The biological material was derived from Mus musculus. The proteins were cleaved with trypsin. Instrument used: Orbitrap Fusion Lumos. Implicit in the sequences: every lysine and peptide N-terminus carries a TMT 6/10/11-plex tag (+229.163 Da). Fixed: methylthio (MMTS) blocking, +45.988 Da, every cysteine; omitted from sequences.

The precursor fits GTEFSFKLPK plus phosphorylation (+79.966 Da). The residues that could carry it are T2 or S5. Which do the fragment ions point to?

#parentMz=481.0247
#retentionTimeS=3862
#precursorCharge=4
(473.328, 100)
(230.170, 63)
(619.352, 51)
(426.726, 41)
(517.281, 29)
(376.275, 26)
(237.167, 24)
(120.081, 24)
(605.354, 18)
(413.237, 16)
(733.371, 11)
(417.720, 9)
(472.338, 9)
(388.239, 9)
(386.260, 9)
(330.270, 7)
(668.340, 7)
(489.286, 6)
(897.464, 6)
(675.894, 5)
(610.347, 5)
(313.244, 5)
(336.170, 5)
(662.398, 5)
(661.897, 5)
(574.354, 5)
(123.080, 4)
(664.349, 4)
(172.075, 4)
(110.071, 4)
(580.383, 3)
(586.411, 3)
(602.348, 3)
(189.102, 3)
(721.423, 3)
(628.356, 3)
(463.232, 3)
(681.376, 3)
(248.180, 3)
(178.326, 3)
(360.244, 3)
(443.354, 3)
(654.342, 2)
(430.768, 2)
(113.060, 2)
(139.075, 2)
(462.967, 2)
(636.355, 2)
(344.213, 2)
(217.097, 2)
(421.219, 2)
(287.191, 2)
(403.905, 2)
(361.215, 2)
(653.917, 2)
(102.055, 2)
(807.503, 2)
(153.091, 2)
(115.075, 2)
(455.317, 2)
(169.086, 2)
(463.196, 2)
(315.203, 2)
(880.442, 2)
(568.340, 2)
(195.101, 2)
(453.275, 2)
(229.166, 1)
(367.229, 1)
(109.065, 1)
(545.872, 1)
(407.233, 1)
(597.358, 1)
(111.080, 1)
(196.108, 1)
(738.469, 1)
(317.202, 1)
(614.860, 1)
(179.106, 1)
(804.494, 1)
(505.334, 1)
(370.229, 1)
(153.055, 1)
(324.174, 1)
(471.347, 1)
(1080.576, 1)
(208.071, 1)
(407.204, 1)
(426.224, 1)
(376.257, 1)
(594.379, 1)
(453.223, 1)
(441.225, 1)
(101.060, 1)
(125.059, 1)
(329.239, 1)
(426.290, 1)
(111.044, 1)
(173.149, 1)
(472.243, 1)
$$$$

The ion evidence from b2 at 388.239, b3 at 517.281 and b4 at 664.349 matches a modified S5 and not a modification on T2. GTEFS(ph)FKLPK, modified at S5.

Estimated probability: 0.99
Annotation:
102.055 immonium E
120.081 immonium F
230.170 tag ion
237.167 y2++
287.191 b1
360.244 a2
370.229 b2-H2O
376.275 y1
388.239 b2
443.354 internal-KL-CO
455.317 y2-H2O
471.347 internal-KL
472.338 y4++
473.328 y2
489.286 a3
505.334 internal-FK
517.281 b3
545.872 y5++
580.383 y6-H3PO4++
586.411 y3
619.352 b7-H3PO4++
636.355 a4
653.917 y7-H3PO4++
664.349 b4
668.340 b7++
675.894 b8-H3PO4++
733.371 b5-H3PO4
880.442 b6-H3PO4